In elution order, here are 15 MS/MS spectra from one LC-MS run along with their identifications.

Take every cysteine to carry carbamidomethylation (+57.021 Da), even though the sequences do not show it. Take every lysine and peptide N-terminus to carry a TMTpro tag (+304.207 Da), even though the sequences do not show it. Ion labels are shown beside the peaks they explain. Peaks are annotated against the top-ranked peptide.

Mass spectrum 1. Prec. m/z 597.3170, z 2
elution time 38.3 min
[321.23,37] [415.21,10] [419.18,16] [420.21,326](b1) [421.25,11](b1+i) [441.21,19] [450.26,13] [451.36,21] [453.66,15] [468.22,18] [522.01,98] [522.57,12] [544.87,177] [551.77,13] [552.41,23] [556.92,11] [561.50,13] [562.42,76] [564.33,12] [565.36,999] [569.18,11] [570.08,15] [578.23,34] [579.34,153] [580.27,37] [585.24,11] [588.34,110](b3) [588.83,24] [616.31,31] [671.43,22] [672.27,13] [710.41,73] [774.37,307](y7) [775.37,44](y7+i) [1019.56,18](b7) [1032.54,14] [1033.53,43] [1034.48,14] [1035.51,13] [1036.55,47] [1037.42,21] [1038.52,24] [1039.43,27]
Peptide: DPAGNM[+15.9949]LR
Estimated confidence: 0.90
Formula: C43[13C]7H85N13[15N]2O16S
Explained intensity: 27%
Order not fixed by the main ion series: P2-A3, G4-L7

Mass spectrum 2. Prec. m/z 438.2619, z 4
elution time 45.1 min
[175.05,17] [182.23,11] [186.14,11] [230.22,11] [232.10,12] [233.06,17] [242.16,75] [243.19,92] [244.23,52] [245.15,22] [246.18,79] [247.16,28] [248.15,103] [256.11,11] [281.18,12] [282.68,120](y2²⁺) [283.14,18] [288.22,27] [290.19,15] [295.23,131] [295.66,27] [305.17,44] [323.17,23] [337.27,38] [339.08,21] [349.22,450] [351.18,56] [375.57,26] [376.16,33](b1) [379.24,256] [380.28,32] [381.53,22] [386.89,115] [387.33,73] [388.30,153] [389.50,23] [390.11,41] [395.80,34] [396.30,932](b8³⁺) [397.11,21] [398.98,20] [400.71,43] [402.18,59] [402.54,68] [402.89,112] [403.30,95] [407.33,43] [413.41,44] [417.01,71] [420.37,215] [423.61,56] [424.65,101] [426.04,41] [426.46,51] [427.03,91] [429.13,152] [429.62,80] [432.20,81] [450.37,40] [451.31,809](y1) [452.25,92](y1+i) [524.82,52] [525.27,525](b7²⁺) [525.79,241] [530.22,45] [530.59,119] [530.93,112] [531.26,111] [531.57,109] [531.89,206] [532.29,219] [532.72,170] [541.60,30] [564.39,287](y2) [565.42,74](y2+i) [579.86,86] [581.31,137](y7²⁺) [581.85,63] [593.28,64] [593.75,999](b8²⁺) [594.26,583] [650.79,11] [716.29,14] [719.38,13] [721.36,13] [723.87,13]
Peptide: AGRPYAEHLK
Estimated confidence: 0.99
Formula: C67[13C]14H130N18[15N]4O20
Explained intensity: 40%
Order not fixed by the main ion series: G2-R3, P4-E7

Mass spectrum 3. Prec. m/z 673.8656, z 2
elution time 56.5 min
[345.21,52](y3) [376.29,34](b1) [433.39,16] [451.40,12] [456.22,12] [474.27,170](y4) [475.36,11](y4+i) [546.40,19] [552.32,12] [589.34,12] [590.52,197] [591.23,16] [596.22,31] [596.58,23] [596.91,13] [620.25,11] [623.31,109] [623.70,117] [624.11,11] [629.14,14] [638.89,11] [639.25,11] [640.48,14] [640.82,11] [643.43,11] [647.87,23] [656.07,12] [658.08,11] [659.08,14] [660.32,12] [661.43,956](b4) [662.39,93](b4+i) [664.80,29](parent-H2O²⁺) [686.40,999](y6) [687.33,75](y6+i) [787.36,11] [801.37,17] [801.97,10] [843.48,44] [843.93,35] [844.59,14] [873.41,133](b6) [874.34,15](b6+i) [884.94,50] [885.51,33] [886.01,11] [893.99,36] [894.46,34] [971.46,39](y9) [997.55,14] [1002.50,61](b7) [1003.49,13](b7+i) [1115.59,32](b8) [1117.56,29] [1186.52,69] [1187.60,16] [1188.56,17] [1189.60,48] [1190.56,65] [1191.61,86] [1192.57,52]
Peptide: AGLDPDEIGR
Estimated confidence: 0.99
Formula: C51[13C]7H96N14[15N]2O20
Explained intensity: 65%
Order not fixed by the main ion series: G2-D4, P5-D6, G9-R10

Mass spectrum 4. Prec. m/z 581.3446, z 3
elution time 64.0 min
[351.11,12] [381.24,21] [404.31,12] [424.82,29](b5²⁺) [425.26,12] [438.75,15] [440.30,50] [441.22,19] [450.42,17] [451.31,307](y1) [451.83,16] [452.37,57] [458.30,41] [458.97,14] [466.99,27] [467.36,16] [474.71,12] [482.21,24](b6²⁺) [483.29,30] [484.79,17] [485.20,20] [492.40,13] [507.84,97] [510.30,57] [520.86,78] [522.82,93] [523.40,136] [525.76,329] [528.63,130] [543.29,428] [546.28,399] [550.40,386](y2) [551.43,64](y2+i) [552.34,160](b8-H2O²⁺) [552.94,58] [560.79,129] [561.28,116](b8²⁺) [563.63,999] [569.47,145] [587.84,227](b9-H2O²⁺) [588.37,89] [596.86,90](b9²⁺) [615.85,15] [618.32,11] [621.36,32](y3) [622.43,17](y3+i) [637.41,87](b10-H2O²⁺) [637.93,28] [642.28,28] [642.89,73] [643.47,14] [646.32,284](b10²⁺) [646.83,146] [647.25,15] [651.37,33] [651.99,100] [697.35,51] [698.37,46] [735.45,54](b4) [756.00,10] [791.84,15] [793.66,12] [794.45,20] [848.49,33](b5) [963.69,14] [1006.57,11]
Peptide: VTTEIDGTAVK
Estimated confidence: 0.90
Formula: C64[13C]14H134N14[15N]4O25
Explained intensity: 31%
Order not fixed by the main ion series: V1-E4, G7-T8

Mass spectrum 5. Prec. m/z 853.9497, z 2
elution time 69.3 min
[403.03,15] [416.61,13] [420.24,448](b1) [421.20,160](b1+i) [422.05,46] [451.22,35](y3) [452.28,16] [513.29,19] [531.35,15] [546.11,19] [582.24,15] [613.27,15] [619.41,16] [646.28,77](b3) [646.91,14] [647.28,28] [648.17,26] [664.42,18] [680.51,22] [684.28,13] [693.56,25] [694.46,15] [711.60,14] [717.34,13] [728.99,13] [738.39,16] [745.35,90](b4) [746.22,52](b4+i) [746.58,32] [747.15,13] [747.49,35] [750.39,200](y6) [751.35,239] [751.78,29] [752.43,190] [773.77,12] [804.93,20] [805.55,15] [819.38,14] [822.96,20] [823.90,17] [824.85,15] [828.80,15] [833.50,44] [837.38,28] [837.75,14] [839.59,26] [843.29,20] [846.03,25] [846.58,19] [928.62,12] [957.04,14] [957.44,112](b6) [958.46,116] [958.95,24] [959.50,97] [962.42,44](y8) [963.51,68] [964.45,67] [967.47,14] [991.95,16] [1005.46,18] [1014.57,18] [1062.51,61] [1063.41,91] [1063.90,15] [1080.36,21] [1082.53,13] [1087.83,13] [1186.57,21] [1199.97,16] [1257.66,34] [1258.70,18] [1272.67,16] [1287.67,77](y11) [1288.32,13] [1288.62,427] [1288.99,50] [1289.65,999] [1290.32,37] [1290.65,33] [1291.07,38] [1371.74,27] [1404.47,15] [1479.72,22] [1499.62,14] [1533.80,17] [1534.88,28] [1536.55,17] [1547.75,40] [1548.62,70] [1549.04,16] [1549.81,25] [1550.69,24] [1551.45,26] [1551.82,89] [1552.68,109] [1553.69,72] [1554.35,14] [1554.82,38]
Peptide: DPEVPDGIEIYR
Estimated confidence: 0.99
Formula: C70[13C]7H120N16[15N]2O25
Explained intensity: 23%
Order not fixed by the main ion series: P2-E3, P5-D6, G7-E9, I10-R12

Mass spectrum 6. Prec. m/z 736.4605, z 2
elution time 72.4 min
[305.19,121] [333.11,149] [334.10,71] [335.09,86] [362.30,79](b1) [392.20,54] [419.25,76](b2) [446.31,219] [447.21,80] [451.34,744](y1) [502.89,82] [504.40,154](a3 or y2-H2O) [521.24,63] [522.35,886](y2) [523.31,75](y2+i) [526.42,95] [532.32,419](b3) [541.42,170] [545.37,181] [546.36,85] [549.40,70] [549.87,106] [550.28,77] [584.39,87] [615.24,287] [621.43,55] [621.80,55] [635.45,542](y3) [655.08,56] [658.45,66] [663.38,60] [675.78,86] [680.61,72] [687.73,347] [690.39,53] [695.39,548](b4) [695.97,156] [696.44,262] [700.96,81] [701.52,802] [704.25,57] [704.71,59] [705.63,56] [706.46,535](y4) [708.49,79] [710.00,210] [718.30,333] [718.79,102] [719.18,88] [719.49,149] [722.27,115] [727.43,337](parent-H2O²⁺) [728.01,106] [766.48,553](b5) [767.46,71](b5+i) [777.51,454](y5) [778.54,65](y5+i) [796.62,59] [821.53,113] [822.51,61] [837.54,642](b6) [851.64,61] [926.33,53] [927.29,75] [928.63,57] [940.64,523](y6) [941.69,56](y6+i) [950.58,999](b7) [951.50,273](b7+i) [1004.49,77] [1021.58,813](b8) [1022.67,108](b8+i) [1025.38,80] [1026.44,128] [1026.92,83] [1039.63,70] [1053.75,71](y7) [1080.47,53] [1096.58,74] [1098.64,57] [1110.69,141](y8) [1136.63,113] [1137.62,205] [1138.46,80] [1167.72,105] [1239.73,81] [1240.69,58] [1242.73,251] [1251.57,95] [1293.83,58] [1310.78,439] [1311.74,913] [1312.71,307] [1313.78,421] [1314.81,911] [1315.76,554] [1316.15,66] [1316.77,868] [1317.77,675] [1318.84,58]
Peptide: GGLYAALAK
Estimated confidence: 0.99
Formula: C56[13C]14H116N12[15N]4O17
Explained intensity: 41%
Order not fixed by the main ion series: none

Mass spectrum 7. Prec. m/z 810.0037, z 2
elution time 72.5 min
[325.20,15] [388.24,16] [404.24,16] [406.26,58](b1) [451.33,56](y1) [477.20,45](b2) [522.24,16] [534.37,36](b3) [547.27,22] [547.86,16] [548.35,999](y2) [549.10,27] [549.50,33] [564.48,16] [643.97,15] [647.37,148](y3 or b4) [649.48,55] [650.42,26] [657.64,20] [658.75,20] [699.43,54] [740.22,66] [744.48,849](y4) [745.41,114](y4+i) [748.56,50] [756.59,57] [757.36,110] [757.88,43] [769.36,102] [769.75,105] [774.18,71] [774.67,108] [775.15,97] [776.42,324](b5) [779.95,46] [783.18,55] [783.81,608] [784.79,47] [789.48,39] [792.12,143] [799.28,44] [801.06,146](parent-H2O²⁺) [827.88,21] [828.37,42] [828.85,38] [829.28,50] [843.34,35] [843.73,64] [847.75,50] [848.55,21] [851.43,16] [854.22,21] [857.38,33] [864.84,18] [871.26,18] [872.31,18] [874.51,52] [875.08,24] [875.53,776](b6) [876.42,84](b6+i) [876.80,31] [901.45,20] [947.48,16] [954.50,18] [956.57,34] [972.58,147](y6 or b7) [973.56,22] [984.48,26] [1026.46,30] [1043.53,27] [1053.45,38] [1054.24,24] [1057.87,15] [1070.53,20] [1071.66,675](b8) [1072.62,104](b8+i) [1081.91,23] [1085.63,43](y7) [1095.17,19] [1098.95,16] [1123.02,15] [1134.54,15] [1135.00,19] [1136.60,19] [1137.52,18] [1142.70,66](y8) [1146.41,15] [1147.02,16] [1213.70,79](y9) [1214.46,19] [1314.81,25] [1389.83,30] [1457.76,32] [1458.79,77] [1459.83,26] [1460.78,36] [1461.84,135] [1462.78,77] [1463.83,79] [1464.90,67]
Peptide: TAGLEVPVPK
Estimated confidence: 0.99
Formula: C62[13C]14H129N13[15N]4O20
Explained intensity: 56%
Order not fixed by the main ion series: L4-E5, P7-V8

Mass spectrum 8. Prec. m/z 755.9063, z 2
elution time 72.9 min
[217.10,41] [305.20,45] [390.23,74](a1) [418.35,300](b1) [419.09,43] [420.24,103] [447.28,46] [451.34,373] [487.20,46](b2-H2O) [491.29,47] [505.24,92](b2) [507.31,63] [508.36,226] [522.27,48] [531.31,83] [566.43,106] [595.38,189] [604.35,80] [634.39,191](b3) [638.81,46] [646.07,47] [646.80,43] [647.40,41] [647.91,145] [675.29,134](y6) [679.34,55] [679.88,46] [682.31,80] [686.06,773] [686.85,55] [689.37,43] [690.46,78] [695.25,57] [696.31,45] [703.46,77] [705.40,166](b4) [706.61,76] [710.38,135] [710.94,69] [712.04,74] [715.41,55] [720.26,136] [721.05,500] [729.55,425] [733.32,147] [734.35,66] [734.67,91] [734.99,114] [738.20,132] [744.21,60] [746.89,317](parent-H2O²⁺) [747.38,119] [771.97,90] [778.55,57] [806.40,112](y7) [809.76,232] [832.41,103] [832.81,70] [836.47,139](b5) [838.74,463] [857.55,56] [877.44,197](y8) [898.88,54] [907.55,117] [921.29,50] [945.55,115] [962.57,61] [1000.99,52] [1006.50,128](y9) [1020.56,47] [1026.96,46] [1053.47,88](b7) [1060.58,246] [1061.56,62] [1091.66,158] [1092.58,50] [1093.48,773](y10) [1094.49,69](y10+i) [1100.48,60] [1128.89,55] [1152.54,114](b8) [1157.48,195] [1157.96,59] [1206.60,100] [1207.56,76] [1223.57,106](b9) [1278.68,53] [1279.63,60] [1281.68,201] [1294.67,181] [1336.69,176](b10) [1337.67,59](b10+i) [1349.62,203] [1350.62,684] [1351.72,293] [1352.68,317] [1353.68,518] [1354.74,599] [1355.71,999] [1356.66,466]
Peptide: LSEAMGCVALR
Estimated confidence: 0.99
Formula: C57[13C]7H112N16[15N]2O19S2
Explained intensity: 21%
Order not fixed by the main ion series: G6-C7

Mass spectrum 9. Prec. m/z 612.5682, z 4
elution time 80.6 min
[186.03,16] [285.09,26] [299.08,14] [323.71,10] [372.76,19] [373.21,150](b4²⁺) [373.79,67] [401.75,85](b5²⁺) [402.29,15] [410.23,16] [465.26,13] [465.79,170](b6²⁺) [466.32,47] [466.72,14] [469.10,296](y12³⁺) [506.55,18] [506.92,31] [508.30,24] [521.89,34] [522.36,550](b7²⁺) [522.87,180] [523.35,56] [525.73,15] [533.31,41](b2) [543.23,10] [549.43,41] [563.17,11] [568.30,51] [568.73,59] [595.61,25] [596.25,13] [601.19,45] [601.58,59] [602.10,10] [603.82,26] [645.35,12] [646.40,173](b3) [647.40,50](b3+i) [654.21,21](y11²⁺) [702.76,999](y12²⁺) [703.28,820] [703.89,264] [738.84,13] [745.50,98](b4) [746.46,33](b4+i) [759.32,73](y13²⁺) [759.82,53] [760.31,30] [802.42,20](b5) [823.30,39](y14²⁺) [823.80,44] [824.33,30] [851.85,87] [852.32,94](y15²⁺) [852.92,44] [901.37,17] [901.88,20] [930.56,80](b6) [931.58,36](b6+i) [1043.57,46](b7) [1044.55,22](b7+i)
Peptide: DILVGQLPGACEHGLTFCR
Estimated confidence: 0.90
Formula: C100[13C]7H172N28[15N]2O31S2
Explained intensity: 56%
Order not fixed by the main ion series: D1-I2, G9-R19

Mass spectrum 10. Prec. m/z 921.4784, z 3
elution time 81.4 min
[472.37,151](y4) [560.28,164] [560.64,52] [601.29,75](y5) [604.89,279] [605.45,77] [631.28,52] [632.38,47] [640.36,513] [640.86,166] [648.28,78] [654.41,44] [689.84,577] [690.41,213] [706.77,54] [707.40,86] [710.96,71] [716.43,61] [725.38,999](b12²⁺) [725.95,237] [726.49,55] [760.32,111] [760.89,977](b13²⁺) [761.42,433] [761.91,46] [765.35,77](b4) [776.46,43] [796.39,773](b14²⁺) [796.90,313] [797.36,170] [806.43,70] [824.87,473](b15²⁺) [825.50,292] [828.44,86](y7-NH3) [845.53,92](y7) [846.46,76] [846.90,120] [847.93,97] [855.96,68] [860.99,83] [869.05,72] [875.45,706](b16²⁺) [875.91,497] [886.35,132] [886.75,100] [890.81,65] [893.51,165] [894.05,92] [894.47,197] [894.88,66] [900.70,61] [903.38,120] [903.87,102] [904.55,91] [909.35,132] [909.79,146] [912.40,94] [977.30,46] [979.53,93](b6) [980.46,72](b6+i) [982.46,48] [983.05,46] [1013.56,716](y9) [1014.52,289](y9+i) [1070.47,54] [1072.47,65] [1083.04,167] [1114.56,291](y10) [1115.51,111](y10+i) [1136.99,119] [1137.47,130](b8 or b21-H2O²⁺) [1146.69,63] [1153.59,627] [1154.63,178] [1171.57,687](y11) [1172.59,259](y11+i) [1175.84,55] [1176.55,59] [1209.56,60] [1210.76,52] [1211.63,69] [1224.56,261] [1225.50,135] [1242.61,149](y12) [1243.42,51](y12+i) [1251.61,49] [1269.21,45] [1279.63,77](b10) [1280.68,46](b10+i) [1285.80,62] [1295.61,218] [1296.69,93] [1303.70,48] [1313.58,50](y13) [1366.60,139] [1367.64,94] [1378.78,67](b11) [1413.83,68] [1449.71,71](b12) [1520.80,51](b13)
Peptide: EM[+15.9949]LATLTGAAVAAAGTPAEDEPISR
Estimated confidence: 0.99
Formula: C111[13C]7H197N29[15N]2O42S
Explained intensity: 44%
Order not fixed by the main ion series: E1-A4, T5-L6, T7-A10, P17-A18, E19-D20, P22-R25

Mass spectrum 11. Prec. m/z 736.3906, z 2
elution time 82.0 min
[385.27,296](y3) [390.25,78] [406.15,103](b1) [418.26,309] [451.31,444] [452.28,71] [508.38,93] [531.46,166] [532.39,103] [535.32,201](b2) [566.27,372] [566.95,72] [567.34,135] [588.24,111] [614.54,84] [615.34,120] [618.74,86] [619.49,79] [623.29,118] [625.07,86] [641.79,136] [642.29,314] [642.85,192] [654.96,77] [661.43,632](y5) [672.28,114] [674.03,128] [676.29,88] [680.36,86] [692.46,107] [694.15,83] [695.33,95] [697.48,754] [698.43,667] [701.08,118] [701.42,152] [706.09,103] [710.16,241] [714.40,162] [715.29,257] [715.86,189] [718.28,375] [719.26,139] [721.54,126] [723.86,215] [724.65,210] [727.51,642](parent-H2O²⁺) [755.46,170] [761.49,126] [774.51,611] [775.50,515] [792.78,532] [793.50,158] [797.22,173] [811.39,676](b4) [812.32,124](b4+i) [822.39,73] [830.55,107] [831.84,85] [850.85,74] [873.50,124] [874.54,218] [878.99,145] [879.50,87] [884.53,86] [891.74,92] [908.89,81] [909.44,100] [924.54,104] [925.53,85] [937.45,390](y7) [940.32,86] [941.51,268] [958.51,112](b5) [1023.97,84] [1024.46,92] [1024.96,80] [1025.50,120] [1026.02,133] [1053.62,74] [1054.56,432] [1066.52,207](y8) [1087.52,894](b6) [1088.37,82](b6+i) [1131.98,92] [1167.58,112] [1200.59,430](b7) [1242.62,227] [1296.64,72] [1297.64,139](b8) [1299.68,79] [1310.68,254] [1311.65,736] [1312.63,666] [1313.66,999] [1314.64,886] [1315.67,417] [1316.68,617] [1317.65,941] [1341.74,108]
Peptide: TEFEFELPR
Estimated confidence: 0.99
Formula: C62[13C]7H103N13[15N]2O20
Explained intensity: 21%
Order not fixed by the main ion series: F3-E4

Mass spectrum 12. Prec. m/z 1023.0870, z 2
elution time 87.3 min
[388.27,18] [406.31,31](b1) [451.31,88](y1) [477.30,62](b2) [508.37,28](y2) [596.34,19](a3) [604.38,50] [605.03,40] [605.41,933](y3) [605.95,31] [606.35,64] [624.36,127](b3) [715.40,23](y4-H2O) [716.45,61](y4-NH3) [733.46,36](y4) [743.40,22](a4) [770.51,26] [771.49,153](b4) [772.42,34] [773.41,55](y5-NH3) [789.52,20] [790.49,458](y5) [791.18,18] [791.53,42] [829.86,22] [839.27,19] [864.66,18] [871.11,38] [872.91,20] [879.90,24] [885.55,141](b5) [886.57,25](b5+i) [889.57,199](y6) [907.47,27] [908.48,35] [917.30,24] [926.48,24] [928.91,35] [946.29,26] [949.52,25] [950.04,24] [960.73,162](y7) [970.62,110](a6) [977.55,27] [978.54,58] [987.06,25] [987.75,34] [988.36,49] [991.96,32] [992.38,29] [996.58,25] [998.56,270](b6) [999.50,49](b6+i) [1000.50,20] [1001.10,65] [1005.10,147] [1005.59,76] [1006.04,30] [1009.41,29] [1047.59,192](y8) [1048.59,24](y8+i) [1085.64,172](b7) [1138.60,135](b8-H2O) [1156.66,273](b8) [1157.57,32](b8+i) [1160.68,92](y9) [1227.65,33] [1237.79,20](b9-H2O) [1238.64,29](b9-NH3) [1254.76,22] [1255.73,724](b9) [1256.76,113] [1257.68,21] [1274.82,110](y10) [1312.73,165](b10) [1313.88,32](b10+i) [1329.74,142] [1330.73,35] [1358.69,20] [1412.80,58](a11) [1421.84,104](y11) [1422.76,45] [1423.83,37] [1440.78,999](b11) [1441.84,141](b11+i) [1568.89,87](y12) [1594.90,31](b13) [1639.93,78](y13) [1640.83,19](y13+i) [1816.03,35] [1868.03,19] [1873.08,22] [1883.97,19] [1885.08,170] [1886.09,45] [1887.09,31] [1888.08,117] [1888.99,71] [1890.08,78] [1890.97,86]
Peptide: TAFFNLSAVGQPGK
Estimated confidence: 0.99
Formula: C82[13C]14H151N19[15N]4O25
Explained intensity: 72%
Order not fixed by the main ion series: none

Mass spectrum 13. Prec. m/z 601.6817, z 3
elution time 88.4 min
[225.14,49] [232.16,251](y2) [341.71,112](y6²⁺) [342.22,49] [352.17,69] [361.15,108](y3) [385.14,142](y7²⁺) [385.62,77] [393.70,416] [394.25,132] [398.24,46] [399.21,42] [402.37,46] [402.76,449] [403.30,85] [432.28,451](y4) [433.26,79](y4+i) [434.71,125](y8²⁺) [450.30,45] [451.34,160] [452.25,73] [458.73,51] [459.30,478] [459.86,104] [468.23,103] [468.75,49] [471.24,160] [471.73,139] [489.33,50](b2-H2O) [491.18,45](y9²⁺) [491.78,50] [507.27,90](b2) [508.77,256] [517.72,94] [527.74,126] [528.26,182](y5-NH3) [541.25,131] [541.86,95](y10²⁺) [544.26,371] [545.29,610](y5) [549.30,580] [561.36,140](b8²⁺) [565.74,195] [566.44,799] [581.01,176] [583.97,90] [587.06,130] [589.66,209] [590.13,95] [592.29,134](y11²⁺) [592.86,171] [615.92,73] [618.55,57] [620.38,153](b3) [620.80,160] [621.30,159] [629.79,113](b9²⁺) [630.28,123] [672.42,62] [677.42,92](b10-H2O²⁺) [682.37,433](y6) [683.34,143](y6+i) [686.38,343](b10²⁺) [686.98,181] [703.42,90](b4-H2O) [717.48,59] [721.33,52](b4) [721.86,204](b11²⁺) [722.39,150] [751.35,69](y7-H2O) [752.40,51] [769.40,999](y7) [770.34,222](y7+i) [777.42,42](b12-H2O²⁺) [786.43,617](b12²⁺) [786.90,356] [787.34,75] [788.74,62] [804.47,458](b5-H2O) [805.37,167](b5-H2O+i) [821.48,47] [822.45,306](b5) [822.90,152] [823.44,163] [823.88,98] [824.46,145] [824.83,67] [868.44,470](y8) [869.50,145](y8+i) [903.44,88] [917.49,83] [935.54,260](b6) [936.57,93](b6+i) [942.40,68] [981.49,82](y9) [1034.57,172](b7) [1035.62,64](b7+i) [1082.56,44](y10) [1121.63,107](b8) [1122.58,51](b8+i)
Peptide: TTLTTLVSHLAEGR
Estimated confidence: 0.99
Formula: C72[13C]7H136N20[15N]2O25
Explained intensity: 50%
Order not fixed by the main ion series: T1-T2, G13-R14

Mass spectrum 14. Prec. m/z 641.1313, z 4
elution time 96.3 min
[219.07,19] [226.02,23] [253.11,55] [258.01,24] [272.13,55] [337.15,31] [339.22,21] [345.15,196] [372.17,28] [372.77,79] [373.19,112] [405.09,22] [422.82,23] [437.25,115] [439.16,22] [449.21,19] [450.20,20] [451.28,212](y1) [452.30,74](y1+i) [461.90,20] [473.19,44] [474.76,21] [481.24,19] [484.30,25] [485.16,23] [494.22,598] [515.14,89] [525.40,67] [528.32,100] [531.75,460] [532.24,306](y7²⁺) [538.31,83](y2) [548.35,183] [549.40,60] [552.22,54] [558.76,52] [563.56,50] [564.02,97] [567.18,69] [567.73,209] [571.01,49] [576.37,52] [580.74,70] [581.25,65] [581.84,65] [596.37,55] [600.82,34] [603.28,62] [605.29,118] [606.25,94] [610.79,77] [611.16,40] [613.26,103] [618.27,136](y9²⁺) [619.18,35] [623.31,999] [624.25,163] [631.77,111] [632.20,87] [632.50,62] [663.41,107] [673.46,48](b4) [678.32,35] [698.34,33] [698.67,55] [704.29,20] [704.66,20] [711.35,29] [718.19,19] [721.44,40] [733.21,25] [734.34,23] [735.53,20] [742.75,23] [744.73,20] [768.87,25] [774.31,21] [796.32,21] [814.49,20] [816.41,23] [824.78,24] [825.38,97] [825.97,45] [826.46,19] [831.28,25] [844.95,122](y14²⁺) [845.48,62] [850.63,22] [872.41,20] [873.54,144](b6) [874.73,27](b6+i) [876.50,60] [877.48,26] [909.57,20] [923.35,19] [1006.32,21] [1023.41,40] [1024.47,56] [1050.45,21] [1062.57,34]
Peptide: LIAAAEPGLADGDVLLVTSK
Estimated confidence: 0.99
Formula: C103[13C]14H199N23[15N]4O35
Explained intensity: 15%
Order not fixed by the main ion series: L1-A4, A5-E6, P7-D11, G12-D13, V14-T18

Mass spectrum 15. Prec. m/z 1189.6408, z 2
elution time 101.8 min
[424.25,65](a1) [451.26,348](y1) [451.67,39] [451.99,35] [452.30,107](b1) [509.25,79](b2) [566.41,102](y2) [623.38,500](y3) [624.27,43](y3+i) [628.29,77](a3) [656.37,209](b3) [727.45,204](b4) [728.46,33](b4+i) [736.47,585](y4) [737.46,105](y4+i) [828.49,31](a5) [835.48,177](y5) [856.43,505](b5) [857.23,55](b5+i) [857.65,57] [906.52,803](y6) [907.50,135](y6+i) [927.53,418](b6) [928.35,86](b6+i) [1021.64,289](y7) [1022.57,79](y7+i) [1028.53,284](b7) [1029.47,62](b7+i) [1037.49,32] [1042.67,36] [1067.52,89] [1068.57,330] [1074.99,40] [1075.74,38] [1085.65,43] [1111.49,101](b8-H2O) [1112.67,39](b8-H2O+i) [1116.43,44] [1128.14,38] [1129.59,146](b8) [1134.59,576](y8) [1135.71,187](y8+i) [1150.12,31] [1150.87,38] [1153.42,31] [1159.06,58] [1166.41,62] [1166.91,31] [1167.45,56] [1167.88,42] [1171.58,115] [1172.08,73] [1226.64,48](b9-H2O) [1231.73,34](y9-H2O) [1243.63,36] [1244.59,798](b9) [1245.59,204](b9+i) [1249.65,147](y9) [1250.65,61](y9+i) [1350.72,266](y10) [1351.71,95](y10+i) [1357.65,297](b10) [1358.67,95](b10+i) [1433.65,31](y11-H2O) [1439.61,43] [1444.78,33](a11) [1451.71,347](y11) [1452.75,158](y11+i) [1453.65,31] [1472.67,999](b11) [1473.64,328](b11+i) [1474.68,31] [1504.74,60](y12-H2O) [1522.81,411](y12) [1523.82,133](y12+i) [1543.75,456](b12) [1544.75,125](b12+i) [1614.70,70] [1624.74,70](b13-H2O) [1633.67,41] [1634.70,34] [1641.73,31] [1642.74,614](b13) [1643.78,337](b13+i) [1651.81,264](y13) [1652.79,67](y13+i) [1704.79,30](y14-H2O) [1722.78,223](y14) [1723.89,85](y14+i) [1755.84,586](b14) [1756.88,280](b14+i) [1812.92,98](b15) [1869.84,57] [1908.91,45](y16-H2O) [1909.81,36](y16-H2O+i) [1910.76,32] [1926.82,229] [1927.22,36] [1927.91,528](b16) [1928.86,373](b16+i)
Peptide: FGFAEATTDLDAVLGDK
Estimated confidence: 0.99
Formula: C95[13C]14H170N20[15N]4O34
Explained intensity: 88%
Order not fixed by the main ion series: none

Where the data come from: Sample origin: Streptomyces formicae. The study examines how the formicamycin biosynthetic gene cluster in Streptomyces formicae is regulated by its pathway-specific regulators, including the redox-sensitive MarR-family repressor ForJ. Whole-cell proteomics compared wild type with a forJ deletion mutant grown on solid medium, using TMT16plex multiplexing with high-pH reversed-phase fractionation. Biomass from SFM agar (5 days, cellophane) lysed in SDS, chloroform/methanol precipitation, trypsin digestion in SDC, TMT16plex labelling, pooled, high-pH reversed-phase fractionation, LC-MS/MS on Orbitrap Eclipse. Recorded for this sample: material: whole-cell biomass; medium: SFM agar; time: 5 days growth. Digested with trypsin. Fragmentation by CID; spectra measured on Orbitrap Eclipse. Fragment m/z values are accurate only to about 0.5.